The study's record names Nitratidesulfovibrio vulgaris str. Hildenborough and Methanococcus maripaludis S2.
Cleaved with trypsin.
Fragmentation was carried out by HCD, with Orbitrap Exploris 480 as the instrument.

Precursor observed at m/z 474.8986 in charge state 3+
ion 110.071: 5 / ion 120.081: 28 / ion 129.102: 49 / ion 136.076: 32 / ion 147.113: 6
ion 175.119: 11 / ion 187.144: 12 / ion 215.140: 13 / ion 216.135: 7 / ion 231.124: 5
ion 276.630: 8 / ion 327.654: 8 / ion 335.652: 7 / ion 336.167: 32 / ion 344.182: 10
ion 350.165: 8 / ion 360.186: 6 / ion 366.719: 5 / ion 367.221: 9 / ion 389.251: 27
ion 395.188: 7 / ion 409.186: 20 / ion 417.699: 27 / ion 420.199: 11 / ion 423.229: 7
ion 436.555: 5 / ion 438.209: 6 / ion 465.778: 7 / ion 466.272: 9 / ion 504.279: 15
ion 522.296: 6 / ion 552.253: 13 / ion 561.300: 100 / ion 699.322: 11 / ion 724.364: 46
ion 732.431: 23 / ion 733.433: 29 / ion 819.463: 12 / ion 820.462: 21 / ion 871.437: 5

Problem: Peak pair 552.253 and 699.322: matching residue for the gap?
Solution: Taking the difference yields 147.069, in agreement with phenylalanine (F), residue mass 147.068.

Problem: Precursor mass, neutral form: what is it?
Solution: 1421.674 Da, from (m/z − 1.00728) × 3.

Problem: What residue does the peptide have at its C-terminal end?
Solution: The residue is arginine (R).

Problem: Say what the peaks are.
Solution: 110.071 is Imm-H, 120.081 is Imm-F, 136.076 is Imm-Y, 175.119 is y1, 187.144 is int. TL-28, 215.140 is int. TL, 276.630 is b5^2+, 350.165 is b6^2+, 389.251 is y3, 420.199 is b4-18, 436.555 is y11^3+, 438.209 is b4, 504.279 is y4, 552.253 is b5, 561.300 is y5, 699.322 is b6, 724.364 is y6, 871.437 is y7

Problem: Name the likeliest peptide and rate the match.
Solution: DGKHNFYGDTLR (confident)